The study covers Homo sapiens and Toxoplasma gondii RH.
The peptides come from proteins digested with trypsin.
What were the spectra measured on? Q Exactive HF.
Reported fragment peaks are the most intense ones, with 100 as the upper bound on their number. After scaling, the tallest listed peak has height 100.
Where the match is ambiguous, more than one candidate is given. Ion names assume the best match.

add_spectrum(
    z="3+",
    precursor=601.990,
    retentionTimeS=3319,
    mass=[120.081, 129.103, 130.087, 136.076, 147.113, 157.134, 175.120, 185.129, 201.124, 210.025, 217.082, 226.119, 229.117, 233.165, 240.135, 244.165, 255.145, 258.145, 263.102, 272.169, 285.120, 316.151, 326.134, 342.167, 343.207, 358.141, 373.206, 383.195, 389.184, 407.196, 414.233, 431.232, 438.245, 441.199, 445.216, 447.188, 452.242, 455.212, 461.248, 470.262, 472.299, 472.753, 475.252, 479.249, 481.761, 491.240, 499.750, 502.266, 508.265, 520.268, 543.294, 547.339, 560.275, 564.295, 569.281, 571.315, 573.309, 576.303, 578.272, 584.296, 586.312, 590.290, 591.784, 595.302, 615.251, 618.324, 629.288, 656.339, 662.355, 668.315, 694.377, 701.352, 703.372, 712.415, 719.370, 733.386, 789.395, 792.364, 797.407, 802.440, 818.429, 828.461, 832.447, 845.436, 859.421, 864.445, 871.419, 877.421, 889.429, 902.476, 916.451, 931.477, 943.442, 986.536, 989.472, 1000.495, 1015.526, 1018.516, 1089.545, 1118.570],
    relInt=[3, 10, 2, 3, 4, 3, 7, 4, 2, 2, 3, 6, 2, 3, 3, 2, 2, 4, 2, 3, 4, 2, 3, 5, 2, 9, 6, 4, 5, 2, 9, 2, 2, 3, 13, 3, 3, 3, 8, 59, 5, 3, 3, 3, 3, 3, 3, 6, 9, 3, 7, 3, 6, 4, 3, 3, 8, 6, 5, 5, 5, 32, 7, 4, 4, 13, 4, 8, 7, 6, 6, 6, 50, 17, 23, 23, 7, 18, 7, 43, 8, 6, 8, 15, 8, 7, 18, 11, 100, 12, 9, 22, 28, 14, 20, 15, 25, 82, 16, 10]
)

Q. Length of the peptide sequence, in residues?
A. A total of 16 residues.

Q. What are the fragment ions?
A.
129.103,y(1)-H2O
130.087,y(1)-NH3
136.076,imm(Y)
147.113,y(1)
258.145,y(2)-NH3
389.184,PQY internal
445.216,y(8)++
475.252,y(4)
502.266,b(4)
564.295,y(15)+++
576.303,y(5)
586.312,y(11)-H2O++
595.302,y(11)++
733.386,y(13)++
792.364,y(7)
797.407,y(14)++
871.419,y(8)-H2O
889.429,y(8)
902.476,p++
1000.495,y(9)-NH3
1118.570,y(10)

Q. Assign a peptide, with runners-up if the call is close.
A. IPQYLATKPTDTEAQK, probability 99%